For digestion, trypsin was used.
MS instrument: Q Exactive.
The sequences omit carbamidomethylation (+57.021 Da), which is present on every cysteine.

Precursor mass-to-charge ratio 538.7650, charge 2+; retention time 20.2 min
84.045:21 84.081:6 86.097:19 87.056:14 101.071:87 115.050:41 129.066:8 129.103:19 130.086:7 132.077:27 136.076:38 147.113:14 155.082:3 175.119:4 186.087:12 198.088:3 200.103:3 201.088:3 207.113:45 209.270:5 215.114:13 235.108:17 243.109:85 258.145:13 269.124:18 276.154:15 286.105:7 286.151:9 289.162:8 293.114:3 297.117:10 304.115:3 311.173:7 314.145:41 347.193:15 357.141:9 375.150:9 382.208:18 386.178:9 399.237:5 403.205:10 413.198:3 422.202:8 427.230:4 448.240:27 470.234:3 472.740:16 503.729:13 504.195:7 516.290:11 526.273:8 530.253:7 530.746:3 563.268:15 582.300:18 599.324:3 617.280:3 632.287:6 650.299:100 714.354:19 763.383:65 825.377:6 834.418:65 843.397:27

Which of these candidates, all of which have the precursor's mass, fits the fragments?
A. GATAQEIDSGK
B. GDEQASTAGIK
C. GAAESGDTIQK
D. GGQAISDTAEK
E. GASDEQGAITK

D, that is, GGQAISDTAEK. Matched ions (b and y): 2 for A, 1 for B, 3 for C, 12 for D and 2 for E.

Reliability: 99%
Labelled peaks: 650.299 is y6; 101.071 is imm Q; 243.109 is b3; 763.383 is y7; 834.418 is y8; 314.145 is b4; 115.050 is b2; 448.240 is y4; 84.045 is imm E-18; 86.097 is imm L/I; 129.103 is y1-18; 472.740 is y9-18^2+; 563.268 is y5; 276.154 is y2; 347.193 is y3; 87.056 is a2; 147.113 is y1; 215.114 is a3; 258.145 is y2-18; 186.087 is internal GQ; 297.117 is b4-17; 375.150 is internal SDTA; 286.151 is a4; 530.253 is precursor-17^2+; 286.105 is internal SDT-18; 130.086 is y1-17; 84.081 is imm K-17; 632.287 is y6-18; 399.237 is a5; 427.230 is b5; 304.115 is internal SDT; 200.103 is internal QA; 201.088 is internal AE